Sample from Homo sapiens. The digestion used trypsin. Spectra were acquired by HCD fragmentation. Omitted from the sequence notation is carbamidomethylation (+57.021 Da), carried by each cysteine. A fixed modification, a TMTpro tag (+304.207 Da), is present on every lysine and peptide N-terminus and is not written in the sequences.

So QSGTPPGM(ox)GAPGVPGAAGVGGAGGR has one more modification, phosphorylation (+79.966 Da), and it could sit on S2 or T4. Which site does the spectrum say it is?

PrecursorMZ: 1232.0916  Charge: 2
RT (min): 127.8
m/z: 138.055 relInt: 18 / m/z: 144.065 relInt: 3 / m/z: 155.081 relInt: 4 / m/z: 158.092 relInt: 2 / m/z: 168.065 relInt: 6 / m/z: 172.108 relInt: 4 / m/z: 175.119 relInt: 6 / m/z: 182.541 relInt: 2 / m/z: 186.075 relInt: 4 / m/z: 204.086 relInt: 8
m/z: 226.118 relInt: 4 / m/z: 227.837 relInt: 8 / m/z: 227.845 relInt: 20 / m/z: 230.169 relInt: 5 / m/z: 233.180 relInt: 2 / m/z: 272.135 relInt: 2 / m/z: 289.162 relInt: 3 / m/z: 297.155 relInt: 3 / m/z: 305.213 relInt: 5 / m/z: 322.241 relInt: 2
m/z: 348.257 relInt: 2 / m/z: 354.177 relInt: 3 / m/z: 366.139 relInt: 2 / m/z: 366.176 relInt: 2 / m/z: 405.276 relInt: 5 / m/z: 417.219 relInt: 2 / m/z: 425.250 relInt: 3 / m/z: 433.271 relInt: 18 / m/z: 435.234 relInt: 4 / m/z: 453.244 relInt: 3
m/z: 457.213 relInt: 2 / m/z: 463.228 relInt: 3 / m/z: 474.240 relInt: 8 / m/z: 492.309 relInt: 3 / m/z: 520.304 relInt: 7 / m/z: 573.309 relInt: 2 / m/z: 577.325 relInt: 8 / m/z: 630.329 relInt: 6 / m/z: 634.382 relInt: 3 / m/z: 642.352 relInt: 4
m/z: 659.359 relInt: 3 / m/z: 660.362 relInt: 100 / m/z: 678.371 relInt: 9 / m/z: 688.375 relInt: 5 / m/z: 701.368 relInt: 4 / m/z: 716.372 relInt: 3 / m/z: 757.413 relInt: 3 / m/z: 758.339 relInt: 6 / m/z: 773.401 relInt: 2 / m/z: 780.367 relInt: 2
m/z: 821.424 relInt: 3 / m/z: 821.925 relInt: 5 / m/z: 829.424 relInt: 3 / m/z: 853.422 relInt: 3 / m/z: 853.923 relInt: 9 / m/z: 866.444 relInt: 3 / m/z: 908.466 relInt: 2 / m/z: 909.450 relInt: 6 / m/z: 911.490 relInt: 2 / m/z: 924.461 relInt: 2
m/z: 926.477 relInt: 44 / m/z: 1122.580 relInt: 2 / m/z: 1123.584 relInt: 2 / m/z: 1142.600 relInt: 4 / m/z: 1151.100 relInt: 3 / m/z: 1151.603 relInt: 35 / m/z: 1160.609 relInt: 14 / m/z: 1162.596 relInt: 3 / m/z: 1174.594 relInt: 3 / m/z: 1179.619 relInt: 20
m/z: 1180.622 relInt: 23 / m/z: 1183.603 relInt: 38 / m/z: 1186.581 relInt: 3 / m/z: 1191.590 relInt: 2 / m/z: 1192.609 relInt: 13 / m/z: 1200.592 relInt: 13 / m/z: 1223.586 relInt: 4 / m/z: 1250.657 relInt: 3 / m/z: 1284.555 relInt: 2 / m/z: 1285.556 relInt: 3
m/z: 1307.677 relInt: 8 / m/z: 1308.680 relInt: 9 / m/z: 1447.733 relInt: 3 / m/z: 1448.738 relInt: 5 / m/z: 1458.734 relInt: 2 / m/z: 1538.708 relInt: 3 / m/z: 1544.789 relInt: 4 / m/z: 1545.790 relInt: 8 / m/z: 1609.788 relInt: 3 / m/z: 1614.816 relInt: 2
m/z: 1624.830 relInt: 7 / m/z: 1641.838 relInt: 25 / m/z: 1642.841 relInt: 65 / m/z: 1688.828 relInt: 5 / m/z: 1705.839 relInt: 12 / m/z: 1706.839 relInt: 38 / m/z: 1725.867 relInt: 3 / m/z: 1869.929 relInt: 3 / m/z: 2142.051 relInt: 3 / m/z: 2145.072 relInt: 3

The position is T4, as in QSGT(ph)PPGM(ox)GAPGVPGAAGVGGAGGR. Compatible with b2 at 520.304 and b3 at 577.325: T4. Not compatible: S2.

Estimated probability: 99%
Peak labels: y1-NH3 (158.092); y1 (175.119); int(GAP) (226.118); y3-NH3 (272.135); y3 (289.162); int(PGAA) (297.155); cleaved tag (305.213); int(PGAAG) (354.177); a1 (405.276); y5 (417.219); b1 (433.271); int(PGAAGV) (453.244); y6-NH3 (457.213); y6 (474.240); a2 (492.309); b2 (520.304); y7 (573.309); b3 (577.325); y8 (630.329); b4-H3PO4 (660.362); y9 (701.368); b5-H3PO4 (757.413); b4 (758.339); y21-CH4SO++ (821.424); y21-CH4SO++ 13C (821.925); y11 (829.424); y21++ (853.422); y12-NH3 (909.450); b7-H3PO4 (911.490); y12 (926.477); y15-NH3 (1162.596); y15 (1179.619); y15 13C (1180.622); b10-H3PO4 (1186.581); prec-NH3++ (1223.586); y16 (1250.657); b10 (1284.555); b10 13C (1285.556); y17 (1307.677); y17 13C (1308.680); y19-CH4SO (1447.733); y19-CH4SO 13C (1448.738); y20-CH4SO (1544.789); y21-CH4SO (1641.838); y21 (1705.839)